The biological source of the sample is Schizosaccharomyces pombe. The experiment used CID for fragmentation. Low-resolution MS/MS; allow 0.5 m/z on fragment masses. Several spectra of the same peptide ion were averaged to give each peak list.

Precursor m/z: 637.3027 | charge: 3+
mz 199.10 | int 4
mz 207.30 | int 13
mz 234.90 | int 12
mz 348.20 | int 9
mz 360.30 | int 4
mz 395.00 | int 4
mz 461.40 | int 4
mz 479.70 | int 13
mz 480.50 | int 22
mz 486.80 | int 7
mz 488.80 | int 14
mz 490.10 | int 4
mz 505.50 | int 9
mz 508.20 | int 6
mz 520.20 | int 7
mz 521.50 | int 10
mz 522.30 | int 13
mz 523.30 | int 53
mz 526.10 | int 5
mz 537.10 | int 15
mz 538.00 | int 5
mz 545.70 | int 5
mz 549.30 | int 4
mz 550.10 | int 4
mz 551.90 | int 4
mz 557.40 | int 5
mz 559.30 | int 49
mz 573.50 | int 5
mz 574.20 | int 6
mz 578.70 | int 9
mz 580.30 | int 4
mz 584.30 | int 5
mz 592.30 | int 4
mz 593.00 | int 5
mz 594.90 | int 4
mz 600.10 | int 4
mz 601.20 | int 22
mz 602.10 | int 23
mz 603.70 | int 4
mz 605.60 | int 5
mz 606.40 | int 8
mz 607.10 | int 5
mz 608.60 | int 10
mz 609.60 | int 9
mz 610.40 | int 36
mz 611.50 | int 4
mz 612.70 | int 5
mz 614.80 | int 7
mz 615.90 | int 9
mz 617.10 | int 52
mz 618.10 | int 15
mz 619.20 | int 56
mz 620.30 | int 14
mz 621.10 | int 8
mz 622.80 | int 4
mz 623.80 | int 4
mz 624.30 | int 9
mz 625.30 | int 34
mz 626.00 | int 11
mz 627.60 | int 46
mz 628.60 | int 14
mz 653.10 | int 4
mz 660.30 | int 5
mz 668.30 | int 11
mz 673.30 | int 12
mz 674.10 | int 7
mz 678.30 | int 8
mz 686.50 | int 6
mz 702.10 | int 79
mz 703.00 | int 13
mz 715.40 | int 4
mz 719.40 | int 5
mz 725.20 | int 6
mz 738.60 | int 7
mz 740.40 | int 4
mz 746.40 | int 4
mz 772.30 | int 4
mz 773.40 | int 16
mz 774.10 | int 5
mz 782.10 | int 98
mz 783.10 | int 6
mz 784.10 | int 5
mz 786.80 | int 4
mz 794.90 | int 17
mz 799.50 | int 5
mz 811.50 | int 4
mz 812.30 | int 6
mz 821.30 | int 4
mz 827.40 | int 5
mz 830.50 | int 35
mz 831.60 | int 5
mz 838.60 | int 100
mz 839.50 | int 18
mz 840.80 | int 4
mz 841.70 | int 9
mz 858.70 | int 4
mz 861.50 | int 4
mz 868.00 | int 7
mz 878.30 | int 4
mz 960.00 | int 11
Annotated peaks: 610.40 [y(5)], 617.10 [y(10)²⁺], 673.30 [y(11)²⁺], 702.10 [y(12)²⁺], 782.10 [y(13)²⁺], 348.20 [b(3)], 508.20 [b(4)], 678.30 [b(6)], 207.30 [a(2)], 537.10 [y(9)²⁺ or b(9)²⁺], 838.60 [y(7) or y(14)²⁺], 611.50 [y(5) isotope]
ID: SFLC[Carbamidomethyl]GIC[Carbamidomethyl]PHDIFTNTK - 99%
PTMs: carbamidomethylation on C4 and carbamidomethylation on C7
Molecular formula: C84H128N22O25S2
Matched intensity: 33%
Taxon: Schizosaccharomyces pombe